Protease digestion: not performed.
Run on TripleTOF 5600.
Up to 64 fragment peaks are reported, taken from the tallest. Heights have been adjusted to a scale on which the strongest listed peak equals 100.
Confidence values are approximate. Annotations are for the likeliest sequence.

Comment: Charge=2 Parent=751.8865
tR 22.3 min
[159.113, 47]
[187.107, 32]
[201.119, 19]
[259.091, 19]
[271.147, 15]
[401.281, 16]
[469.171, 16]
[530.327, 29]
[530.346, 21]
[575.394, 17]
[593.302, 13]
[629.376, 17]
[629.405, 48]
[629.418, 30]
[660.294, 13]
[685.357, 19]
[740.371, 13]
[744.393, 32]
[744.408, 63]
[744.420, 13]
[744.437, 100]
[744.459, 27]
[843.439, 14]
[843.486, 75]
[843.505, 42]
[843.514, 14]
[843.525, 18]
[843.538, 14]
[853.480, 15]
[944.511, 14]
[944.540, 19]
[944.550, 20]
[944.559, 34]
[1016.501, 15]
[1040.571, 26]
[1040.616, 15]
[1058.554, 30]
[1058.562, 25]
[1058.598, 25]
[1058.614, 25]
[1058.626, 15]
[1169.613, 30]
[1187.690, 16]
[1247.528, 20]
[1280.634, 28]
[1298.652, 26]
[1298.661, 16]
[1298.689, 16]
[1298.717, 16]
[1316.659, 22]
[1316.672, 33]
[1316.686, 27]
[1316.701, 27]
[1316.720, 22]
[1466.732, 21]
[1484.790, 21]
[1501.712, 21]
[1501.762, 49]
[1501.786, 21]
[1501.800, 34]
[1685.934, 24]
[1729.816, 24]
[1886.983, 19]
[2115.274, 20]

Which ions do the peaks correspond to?
401.281 = y3 +ILR | 530.327 = y4 +E | 629.405 = y5 +V | 744.420 = y6 +D | 843.486 = y7 +V | 944.540 = y8 +T | 1058.598 = y9 +N | 1316.672 = y11 +EE | 187.107 = b2 +SV | 660.294 = b6 | 1040.571 = y9-18 | 1169.613 = y10-18 | 1298.661 = y11-18 | 159.113 = a2

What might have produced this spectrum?
SVEENTVDVEILR
Match probability: 99%

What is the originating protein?
Desmocollin-2 (DSC2, Q02487), residues 363 to 375.

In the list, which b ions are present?
b2 and b6.

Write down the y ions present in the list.
y3, y4, y5, y6, y7, y8, y9 and y11.